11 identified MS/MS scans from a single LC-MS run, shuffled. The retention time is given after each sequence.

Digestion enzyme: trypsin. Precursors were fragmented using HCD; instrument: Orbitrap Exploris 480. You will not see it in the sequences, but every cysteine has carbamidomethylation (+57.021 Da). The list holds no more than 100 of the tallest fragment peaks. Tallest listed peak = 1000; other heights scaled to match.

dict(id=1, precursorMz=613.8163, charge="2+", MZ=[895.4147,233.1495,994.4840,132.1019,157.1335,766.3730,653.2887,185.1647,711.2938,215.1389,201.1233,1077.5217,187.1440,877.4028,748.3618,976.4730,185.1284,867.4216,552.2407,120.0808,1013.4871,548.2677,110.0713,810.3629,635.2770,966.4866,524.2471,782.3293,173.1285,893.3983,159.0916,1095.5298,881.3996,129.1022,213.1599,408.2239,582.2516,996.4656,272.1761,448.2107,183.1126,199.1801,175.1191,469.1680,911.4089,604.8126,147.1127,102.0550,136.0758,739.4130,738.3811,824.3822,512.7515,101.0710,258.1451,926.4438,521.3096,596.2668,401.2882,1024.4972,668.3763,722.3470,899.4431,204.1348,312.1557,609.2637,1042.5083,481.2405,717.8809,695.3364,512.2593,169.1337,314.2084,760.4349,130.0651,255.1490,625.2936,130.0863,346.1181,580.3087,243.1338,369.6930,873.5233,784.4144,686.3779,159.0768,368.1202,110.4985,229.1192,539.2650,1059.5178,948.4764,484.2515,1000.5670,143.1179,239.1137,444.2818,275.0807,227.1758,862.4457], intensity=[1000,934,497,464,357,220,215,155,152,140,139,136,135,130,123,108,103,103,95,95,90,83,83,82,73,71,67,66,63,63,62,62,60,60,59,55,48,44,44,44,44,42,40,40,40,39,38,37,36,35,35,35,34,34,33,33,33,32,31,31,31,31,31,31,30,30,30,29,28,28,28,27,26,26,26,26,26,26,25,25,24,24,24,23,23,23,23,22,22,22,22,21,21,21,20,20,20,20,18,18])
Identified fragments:
132.1019 y1 +L
233.1495 y2 +T
1042.5083 y9
185.1284 b2 +AI
552.2407 b5 +DDH
653.2887 b6 +T
766.3730 b7 +L
895.4147 b8 +E
448.2107 b8++
994.4840 b9 +V
1095.5298 b10 +T
548.2677 b10++
215.1389 y2-H2O
314.2084 y3-H2O
1024.4972 y9-H2O
512.7515 y9-H2O++
635.2770 b6-H2O
748.3618 b7-H2O
877.4028 b8-H2O
976.4730 b9-H2O
1077.5217 b10-H2O
539.2650 b10-H2O++
157.1335 a2
524.2471 a5
625.2936 a6
738.3811 a7
867.4216 a8
966.4866 a9
604.8126 prec-H2O++
173.1285 int. VT-CO
183.1126 int. VT-H2O
201.1233 int. VT
229.1192 int. ID
239.1137 int. HT
243.1338 int. LE
368.1202 int. DDH
469.1680 int. DDHT
481.2405 int. HTLE
102.0550 Imm-E
110.0713 Imm-H
Interpretation: AIDDHTLEVTL 0.99
tR = 42.5 min

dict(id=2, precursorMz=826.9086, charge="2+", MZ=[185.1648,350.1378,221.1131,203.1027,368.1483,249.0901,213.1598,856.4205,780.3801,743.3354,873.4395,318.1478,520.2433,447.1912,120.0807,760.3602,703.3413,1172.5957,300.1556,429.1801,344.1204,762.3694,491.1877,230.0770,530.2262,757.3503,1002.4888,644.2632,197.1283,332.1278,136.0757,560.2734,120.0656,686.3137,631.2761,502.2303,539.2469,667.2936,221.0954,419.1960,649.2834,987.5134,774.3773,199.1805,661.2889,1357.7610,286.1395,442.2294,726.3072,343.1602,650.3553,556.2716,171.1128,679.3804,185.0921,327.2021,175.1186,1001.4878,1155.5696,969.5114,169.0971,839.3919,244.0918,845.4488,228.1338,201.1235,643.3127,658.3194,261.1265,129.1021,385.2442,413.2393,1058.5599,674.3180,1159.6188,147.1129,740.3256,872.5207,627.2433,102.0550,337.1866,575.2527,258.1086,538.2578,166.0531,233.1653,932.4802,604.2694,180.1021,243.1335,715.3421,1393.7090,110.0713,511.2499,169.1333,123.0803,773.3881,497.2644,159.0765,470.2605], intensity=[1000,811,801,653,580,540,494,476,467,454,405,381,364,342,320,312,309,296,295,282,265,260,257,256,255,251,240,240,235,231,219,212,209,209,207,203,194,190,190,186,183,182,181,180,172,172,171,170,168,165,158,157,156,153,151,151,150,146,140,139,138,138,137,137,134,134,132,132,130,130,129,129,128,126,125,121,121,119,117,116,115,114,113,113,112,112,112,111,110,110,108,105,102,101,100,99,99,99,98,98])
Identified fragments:
120.0656 y1 +T
221.1131 y2 +T
368.1483 y3 +M(ox)
538.2578 y5 +GL
667.2936 y6 +E
780.3801 y7 +I
213.1598 b2 +VI
327.2021 b3 +N
442.2294 b4 +D
556.2716 b5 +N
703.3413 b6 +F
760.3602 b7 +G
873.4395 b8 +I
1172.5957 b11 +IEG
102.0550 y1-H2O
203.1027 y2-H2O
350.1378 y3-H2O
520.2433 y5-H2O
649.2834 y6-H2O
762.3694 y7-H2O
932.4802 y9-H2O
539.2469 b5-NH3
686.3137 b6-NH3
743.3354 b7-NH3
856.4205 b8-NH3
969.5114 b9-NH3
1155.5696 b11-NH3
185.1648 a2
845.4488 a8
171.1128 int. GI
221.0954 int. M(ox)T-CO
228.1338 int. IN
230.0770 int. ND
243.1335 int. IE
249.0901 int. M(ox)T
261.1265 int. LM(ox)
300.1556 int. IEG
318.1478 int. GLM(ox)
343.1602 int. IND
344.1204 int. NDN
413.2393 int. GIIE
419.1960 int. GLM(ox)T
447.1912 int. EGLM(ox)
491.1877 int. NDNF
120.0807 Imm-F
Interpretation: VINDNFGIIEGLM(ox)TT 0.90
tR = 48.9 min

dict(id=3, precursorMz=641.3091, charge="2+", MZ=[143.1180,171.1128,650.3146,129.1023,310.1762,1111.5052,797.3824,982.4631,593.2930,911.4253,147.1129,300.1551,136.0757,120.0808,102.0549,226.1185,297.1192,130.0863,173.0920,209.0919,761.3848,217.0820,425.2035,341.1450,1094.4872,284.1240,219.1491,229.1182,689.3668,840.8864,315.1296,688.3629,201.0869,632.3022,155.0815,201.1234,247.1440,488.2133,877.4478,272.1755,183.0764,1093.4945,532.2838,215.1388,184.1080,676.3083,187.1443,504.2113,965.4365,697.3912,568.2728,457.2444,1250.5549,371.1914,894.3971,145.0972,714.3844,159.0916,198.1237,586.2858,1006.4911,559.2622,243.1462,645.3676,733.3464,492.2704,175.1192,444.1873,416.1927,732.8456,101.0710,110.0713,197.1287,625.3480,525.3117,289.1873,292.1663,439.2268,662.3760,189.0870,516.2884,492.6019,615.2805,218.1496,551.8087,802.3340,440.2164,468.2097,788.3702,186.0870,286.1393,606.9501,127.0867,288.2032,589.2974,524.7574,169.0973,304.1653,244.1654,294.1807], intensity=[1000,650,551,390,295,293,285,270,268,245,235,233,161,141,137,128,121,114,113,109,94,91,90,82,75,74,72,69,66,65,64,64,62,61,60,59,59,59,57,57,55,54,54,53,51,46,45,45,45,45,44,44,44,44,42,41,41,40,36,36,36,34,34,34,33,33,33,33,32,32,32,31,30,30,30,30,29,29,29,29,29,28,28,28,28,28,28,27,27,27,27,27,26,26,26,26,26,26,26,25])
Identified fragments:
147.1129 y1 +K
310.1762 y2 +Y
425.2035 y3 +N(deam)
593.2930 y5 +PA
650.3146 y6 +G
797.3824 y7 +F
911.4253 y8 +N
982.4631 y9 +A
1111.5052 y10 +E
171.1128 b2 +AV
300.1551 b3 +E
371.1914 b4 +A
632.3022 b6 +NF
129.1023 y1-H2O
130.0863 y1-NH3
292.1663 y2-H2O
894.3971 y8-NH3
965.4365 y9-NH3
1093.4945 y10-H2O
1094.4872 y10-NH3
468.2097 b5-NH3
615.2805 b6-NH3
143.1180 a2
127.0867 int. GP-CO
155.0815 int. GP
169.0973 int. PA
173.0920 int. EA-CO
183.0764 int. EA-H2O
186.0870 int. AN
201.0869 int. EA
201.1234 int. VE-CO
226.1185 int. GPA
229.1182 int. VE
284.1240 int. PAN(deam)
297.1192 int. EAN-H2O
315.1296 int. EAN
341.1450 int. GPAN(deam)
416.1927 int. NFGP
102.0549 Imm-E
120.0808 Imm-F
136.0757 Imm-Y
Interpretation: AVEANFGPAN(deam)YK 0.99
tR = 30.8 min

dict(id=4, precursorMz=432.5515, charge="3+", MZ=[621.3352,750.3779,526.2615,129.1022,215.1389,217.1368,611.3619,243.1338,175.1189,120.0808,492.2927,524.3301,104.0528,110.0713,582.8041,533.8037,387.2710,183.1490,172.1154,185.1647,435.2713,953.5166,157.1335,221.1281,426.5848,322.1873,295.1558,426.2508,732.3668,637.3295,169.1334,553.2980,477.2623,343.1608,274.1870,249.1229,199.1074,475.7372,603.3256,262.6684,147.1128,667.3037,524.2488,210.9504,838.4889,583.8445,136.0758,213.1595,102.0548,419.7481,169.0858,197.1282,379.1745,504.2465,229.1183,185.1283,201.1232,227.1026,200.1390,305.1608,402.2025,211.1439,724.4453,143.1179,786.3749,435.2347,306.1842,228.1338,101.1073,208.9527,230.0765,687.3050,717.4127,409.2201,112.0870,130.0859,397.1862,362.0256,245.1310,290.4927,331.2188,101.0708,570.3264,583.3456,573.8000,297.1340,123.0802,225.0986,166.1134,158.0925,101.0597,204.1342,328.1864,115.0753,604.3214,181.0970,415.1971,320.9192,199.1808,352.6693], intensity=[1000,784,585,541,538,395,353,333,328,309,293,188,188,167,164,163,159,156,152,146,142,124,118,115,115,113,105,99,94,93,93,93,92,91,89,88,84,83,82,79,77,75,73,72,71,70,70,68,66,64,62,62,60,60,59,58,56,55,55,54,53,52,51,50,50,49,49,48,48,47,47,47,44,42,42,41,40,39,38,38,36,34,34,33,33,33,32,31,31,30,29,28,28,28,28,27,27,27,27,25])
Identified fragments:
175.1189 y1 +R
331.2188 y2 +R
166.1134 y2++
295.1558 y4++ +EE
352.6693 y5++ +D
402.2025 y6++ +V
475.7372 y7++ +F
526.2615 y8++ +T
582.8041 y9++ +I
245.1310 b2 +MI
158.0925 y1-NH3
687.3050 y5-NH3
786.3749 y6-NH3
573.8000 y9-H2O++
217.1368 a2
102.0548 Imm-E
104.0528 Imm-M
112.0870 Imm-R-NH3
120.0808 Imm-F
Interpretation: MITFVDEERR 0.99
tR = 31.3 min

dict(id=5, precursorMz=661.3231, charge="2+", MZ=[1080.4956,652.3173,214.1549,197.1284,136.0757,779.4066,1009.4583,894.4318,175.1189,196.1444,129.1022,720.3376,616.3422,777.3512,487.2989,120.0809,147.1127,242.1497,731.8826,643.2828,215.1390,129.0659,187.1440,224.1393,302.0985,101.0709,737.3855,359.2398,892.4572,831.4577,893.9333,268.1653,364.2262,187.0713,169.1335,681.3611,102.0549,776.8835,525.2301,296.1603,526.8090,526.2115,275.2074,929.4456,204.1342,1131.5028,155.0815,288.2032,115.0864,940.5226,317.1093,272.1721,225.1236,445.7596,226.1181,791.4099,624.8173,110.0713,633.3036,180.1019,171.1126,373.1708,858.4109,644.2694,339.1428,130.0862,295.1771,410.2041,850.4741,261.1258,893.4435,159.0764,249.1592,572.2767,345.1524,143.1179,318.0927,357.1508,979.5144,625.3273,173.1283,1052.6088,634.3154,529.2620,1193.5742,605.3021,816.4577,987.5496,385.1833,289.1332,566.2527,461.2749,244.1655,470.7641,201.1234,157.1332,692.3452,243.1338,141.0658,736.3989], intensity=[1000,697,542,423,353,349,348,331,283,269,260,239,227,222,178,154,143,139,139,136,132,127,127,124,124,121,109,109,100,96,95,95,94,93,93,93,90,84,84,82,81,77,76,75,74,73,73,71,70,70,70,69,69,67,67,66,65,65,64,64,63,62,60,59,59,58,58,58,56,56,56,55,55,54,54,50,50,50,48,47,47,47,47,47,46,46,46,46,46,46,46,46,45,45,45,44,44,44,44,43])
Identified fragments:
175.1189 y1 +R
288.2032 y2 +L
359.2398 y3 +A
487.2989 y4 +Q
616.3422 y5 +Q(deam)
779.4066 y6 +Y
894.4318 y7 +D
1009.4583 y8 +D
1080.4956 y9 +A
1193.5742 y10 +I
242.1497 b2 +QI
224.1393 b2-H2O
225.1236 b2-NH3
295.1771 b3-H2O
296.1603 b3-NH3
410.2041 b4-H2O
525.2301 b5-H2O
526.2115 b5-NH3
101.0709 a1
214.1549 a2
652.3173 prec-H2O++
159.0764 int. AD-CO
187.0713 int. AD
302.0985 int. ADD
136.0757 Imm-Y
Interpretation: QIADDYQ(deam)QALR 0.98
tR = 33.2 min

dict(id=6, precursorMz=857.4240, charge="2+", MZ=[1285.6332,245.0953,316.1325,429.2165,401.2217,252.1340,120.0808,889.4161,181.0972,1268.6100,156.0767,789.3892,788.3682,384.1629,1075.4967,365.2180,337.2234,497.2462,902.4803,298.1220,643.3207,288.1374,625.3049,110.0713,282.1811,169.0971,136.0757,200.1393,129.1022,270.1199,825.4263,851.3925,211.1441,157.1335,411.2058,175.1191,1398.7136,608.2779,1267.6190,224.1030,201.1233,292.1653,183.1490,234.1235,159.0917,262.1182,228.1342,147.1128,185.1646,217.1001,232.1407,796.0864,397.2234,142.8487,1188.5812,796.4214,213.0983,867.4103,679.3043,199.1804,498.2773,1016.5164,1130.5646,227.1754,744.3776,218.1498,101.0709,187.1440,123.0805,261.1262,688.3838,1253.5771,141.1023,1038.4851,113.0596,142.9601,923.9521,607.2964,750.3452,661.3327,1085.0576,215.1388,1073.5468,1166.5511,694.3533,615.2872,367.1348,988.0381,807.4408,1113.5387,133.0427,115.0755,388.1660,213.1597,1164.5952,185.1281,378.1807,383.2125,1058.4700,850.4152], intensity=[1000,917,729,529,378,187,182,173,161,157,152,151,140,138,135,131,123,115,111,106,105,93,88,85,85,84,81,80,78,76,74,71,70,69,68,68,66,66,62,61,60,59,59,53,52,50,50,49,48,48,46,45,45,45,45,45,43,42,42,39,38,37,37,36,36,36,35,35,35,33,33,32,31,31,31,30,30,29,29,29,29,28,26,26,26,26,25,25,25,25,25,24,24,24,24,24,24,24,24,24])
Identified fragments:
156.0767 y1 +H
213.0983 y2 +G
270.1199 y3 +G
384.1629 y4 +N
497.2462 y5 +I
625.3049 y6 +Q
788.3682 y7 +Y
889.4161 y8 +T
1075.4967 y9 +W
1188.5812 y10 +L
1285.6332 y11 +P
643.3207 y11++
1398.7136 y12 +I
245.0953 b2 +M(ox)P
316.1325 b3 +A
429.2165 b4 +I
825.4263 b7 +PLW
367.1348 y4-NH3
608.2779 y6-NH3
1058.4700 y9-NH3
1267.6190 y11-H2O
1268.6100 y11-NH3
181.0972 b2-CH4SO
252.1340 b3-CH4SO
298.1220 b3-H2O
365.2180 b4-CH4SO
411.2058 b4-H2O
217.1001 a2
288.1374 a3
401.2217 a4
141.1023 int. PA-CO
157.1335 int. AI-CO
169.0971 int. PA
183.1490 int. IP-CO
185.1281 int. AI
200.1393 int. IN-CO
211.1441 int. IP
228.1342 int. IN
282.1811 int. PAI
397.2234 int. PLW
661.3327 int. PLWTY
789.3892 int. PLWTYQ
101.0709 Imm-Q
110.0713 Imm-H
136.0757 Imm-Y
159.0917 Imm-W
Interpretation: M(ox)PAIPLWTYQINGGH 0.99
tR = 47.3 min

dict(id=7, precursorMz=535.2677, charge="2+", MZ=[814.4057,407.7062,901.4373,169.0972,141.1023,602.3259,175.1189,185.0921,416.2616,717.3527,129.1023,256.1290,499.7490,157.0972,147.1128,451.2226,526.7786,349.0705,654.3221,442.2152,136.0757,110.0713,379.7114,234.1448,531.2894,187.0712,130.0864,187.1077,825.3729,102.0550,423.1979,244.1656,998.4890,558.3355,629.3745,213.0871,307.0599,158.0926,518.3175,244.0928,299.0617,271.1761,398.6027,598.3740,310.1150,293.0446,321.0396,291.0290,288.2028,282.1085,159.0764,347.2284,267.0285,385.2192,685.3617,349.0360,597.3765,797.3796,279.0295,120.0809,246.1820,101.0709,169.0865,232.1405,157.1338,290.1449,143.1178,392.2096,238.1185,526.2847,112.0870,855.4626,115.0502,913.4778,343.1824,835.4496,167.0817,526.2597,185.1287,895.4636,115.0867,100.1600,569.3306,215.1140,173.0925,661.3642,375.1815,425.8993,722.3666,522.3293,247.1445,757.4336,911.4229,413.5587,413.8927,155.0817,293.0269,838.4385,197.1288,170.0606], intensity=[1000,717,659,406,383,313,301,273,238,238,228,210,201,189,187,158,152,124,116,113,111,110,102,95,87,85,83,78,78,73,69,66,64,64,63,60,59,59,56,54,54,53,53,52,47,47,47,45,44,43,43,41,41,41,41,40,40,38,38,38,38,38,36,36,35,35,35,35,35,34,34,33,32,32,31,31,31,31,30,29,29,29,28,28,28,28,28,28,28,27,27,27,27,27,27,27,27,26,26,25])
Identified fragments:
175.1189 y1 +R
288.2028 y2 +I
416.2616 y3 +Q
531.2894 y4 +D
602.3259 y5 +A
717.3527 y6 +D
814.4057 y7 +P
407.7062 y7++
901.4373 y8 +S
451.2226 y8++
998.4890 y9 +P
499.7490 y9++
169.0972 b2 +AP
256.1290 b3 +S
158.0926 y1-NH3
271.1761 y2-NH3
797.3796 y7-NH3
442.2152 y8-H2O++
238.1185 b3-H2O
141.1023 a2
526.2597 prec-H2O++
157.0972 int. PS-CO
159.0764 int. DA-CO
167.0817 int. PS-H2O
185.0921 int. PS
187.0712 int. DA
213.0871 int. PD
244.0928 int. DQ
101.0709 Imm-Q
112.0870 Imm-R-NH3
Interpretation: APSPDADQIR 0.99
tR = 16.3 min

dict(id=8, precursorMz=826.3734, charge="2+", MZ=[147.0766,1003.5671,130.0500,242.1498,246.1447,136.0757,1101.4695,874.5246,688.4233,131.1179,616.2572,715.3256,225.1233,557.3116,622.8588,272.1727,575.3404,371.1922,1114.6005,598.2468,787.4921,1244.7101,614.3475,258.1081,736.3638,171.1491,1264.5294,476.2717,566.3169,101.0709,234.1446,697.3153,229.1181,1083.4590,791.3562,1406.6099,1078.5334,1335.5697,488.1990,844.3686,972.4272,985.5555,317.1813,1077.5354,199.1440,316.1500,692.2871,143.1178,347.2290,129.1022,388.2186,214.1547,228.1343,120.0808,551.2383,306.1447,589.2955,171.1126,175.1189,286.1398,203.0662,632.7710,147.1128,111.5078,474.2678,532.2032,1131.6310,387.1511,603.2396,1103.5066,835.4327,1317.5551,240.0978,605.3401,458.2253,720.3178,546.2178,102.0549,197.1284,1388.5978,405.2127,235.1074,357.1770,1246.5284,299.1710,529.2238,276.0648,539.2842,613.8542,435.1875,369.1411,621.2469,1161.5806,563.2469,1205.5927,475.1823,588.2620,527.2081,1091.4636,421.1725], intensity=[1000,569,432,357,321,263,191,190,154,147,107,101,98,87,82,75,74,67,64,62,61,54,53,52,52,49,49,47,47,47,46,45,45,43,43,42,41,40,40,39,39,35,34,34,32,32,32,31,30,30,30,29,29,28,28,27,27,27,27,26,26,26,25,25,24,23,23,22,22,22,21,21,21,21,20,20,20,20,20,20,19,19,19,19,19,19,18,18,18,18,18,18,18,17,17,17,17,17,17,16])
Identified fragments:
147.0766 y1 +Q
246.1447 y2 +V
317.1813 y3 +A
388.2186 y4 +A
203.0662 b2 +SD
316.1500 b3 +L
488.1990 b5 +GD
616.2572 b7 +GA
715.3256 b8 +V
844.3686 b9 +E
972.4272 b10 +Q
1101.4695 b11 +E
1264.5294 b12 +Y
1335.5697 b13 +A
1406.6099 b14 +A
130.0500 y1-NH3
228.1343 y2-H2O
229.1181 y2-NH3
299.1710 y3-H2O
371.1922 y4-NH3
791.3562 y7-NH3
527.2081 b6-H2O
598.2468 b7-H2O
697.3153 b8-H2O
1083.4590 b11-H2O
1246.5284 b12-H2O
1317.5551 b13-H2O
1388.5978 b14-H2O
588.2620 a7
143.1178 int. LG-CO
171.1126 int. LG
235.1074 int. YA
240.0978 int. EQ-H2O
242.1498 int. AAV
258.1081 int. EQ
286.1398 int. DLG
306.1447 int. YAA
357.1770 int. VEQ
369.1411 int. EQE-H2O
387.1511 int. EQE
405.2127 int. YAAV
421.1725 int. QEY
435.1875 int. EYAA
101.0709 Imm-Q
102.0549 Imm-E
136.0757 Imm-Y
Interpretation: SDLGDGAVEQEYAAVQ 0.99
tR = 39.0 min

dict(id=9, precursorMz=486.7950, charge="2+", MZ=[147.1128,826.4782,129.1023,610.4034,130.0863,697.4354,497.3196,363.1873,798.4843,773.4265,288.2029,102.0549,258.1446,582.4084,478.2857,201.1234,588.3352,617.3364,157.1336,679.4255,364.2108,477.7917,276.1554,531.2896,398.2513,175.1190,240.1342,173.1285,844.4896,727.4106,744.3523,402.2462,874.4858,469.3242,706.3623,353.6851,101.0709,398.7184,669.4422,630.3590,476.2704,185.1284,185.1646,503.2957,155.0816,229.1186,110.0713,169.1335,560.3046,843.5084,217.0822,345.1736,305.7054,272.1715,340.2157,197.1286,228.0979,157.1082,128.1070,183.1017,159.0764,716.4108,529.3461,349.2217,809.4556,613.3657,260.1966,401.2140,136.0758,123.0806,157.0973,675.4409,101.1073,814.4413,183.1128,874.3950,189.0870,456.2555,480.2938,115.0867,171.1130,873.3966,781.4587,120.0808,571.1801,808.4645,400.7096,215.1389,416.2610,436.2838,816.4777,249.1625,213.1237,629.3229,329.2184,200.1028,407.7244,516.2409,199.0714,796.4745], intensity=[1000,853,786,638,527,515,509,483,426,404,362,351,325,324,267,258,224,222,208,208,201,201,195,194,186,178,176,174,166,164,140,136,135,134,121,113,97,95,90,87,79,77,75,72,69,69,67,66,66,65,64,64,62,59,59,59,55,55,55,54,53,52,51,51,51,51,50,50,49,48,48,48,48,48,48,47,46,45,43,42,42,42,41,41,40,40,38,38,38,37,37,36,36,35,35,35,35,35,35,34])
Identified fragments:
147.1128 y1 +K
363.1873 y3 +TD
476.2704 y4 +L
816.4777 y8
398.2513 b4
497.3196 b5 +V
249.1625 b5++
610.4034 b6 +L
305.7054 b6++
826.4782 b8 +TD
129.1023 y1-H2O
130.0863 y1-NH3
345.1736 y3-H2O
480.2938 b5-NH3
808.4645 b8-H2O
809.4556 b8-NH3
469.3242 a5
582.4084 a6
798.4843 a8
477.7917 prec-H2O++
478.2857 prec-NH3++
101.1073 Imm-K
Interpretation: RLGAVLTDK 0.95
tR = 15.8 min

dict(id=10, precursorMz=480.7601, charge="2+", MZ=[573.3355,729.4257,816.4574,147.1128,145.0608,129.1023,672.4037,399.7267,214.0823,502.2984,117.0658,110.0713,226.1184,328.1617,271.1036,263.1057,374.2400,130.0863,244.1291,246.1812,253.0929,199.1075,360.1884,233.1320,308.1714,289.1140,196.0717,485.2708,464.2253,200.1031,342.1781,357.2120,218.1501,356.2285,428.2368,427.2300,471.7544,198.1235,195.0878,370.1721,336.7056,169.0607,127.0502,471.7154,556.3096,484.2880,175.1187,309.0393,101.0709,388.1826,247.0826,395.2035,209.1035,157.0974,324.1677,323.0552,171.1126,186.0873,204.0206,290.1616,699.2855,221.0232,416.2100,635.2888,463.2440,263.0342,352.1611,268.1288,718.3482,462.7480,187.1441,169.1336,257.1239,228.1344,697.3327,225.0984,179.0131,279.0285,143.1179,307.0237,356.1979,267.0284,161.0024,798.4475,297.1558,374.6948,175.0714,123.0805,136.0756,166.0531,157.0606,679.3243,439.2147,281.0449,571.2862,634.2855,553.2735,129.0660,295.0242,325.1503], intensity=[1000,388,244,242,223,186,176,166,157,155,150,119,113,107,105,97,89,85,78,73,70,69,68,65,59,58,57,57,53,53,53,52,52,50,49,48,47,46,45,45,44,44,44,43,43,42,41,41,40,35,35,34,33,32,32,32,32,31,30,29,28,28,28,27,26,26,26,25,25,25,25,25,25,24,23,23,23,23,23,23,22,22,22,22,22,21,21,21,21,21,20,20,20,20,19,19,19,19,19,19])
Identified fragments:
147.1128 y1 +K
246.1812 y2 +V
374.2400 y3 +Q
502.2984 y4 +Q
573.3355 y5 +A
672.4037 y6 +V
336.7056 y6++
729.4257 y7 +G
816.4574 y8 +S
145.0608 b2 +GS
289.1140 b4 +SG
388.1826 b5 +V
129.1023 y1-H2O
130.0863 y1-NH3
356.2285 y3-H2O
357.2120 y3-NH3
484.2880 y4-H2O
485.2708 y4-NH3
556.3096 y5-NH3
798.4475 y8-H2O
399.7267 y8-H2O++
127.0502 b2-H2O
214.0823 b3-H2O
271.1036 b4-H2O
370.1721 b5-H2O
697.3327 b8-H2O
117.0658 a2
360.1884 a5
471.7544 prec-H2O++
143.1179 int. VA-CO
157.0606 int. SS-H2O
157.0974 int. GV
171.1126 int. VA
175.0714 int. SS
200.1031 int. AQ
226.1184 int. SGV-H2O
228.1344 int. QV
244.1291 int. SGV
257.1239 int. QQ
328.1617 int. AQQ
427.2300 int. VAQQ
101.0709 Imm-Q
Interpretation: GSSGVAQQVK 0.99
tR = 8.1 min

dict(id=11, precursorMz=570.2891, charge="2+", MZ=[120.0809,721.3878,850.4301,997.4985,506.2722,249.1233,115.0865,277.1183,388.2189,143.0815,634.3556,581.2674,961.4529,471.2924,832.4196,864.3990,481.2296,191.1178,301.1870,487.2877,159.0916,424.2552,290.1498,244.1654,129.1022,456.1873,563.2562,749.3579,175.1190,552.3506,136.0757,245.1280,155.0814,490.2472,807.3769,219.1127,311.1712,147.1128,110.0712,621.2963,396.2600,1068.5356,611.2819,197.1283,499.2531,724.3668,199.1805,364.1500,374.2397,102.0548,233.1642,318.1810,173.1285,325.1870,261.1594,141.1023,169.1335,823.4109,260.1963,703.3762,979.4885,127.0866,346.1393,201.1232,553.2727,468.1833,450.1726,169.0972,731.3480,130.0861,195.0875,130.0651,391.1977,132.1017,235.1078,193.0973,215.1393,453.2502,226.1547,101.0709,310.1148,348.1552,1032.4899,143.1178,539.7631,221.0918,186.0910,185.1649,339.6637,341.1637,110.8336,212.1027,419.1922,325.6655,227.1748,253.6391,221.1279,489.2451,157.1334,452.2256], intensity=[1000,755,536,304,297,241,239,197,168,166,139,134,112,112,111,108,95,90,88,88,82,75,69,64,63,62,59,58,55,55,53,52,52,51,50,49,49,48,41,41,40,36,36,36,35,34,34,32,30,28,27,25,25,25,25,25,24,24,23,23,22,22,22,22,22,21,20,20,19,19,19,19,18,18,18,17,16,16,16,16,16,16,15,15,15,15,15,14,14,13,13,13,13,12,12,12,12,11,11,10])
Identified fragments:
147.1128 y1 +K
244.1654 y2 +P
301.1870 y3 +G
388.2189 y4 +S
487.2877 y5 +V
634.3556 y6 +F
721.3878 y7 +S
850.4301 y8 +E
997.4985 y9 +F
499.2531 y9++
1068.5356 y10 +A
143.0815 b2 +AA
290.1498 b3 +F
419.1922 b4 +E
129.1022 y1-H2O
130.0861 y1-NH3
226.1547 y2-H2O
703.3762 y7-H2O
832.4196 y8-H2O
979.4885 y9-H2O
490.2472 y9-H2O++
115.0865 a2
391.1977 a4
127.0866 int. GP-CO
155.0814 int. GP
191.1178 int. AF-CO
219.1127 int. AF
235.1078 int. SF
249.1233 int. FE-CO
277.1183 int. FE
346.1393 int. FES-H2O
348.1552 int. AFE
364.1500 int. FES
102.0548 Imm-E
120.0809 Imm-F
Interpretation: AAFESFVSGPK 0.99
tR = 37.8 min